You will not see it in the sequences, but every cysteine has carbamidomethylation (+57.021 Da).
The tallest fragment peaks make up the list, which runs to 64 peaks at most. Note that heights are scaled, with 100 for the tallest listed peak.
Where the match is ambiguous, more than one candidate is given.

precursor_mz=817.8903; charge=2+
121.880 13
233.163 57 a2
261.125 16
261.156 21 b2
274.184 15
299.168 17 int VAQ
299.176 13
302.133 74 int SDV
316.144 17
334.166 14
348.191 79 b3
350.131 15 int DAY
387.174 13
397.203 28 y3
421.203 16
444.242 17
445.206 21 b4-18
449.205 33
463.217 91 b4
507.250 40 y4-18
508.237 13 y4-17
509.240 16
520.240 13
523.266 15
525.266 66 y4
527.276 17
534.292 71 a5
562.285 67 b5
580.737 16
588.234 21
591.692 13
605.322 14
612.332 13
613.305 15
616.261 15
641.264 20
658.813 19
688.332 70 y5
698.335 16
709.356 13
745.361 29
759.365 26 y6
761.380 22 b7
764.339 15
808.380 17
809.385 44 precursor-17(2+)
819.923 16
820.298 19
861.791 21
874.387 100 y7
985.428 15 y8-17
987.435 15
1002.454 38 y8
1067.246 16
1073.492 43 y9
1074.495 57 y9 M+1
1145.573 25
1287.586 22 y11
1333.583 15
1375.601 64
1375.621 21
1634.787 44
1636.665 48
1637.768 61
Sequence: FISDVAQDAYQYSK
How sure: firm
Elemental formula: C74H107N17O25
Monoisotopic mass: 1633.7624 Da
Precursor error: +2.2 ppm
Explained intensity: 57%
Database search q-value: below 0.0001
Organism: Schizosaccharomyces pombe
Observed mass: 1633.766 Da
Residues whose order the peaks leave open: F1-I2, Y12-K14

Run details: organism=Schizosaccharomyces pombe 927. Peptides were produced with trypsin as the protease. Analysis was carried out on timsTOF Pro.